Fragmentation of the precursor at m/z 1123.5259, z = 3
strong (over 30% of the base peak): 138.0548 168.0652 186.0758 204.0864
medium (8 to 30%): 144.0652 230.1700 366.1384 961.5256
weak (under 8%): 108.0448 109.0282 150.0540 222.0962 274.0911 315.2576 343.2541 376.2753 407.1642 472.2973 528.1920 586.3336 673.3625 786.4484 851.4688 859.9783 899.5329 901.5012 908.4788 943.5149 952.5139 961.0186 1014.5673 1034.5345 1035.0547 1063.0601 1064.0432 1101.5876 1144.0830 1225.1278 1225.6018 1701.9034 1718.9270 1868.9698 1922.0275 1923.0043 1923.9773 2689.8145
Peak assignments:
138.0548: HexNAc fragment oxonium
144.0652: HexNAc fragment oxonium
168.0652: HexNAc-2H2O oxonium
186.0758: HexNAc-H2O oxonium
204.0864: HexNAc oxonium
230.1700: cleaved tag
315.2576: a1
343.2541: b1
366.1384: HexHexNAc oxonium
376.2753: y1
472.2973: b2
528.1920: Hex2HexNAc oxonium
586.3336: b3
673.3625: b4
786.4484: b5
859.9783: Y0++
899.5329: b6
961.5256: Y1++
1014.5673: b7
1063.0601: Y2++
1101.5876: b8
1144.0830: Y3++
1225.1278: Y4++
1922.0275: Y1
ID: [+229.1629]-LENSLLDSQNK[+229.1629], glycosylated (about 1648 Da of glycan, composition uncertain), taking the precursor as the M+2 isotope peak - very likely
Precursor neutral mass: 3367.556 Da

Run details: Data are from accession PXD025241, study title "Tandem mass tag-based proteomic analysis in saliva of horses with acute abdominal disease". The sample under study is from Equus caballus. The proteins underwent trypsin digestion. For these measurements the instrument was Q Exactive Plus.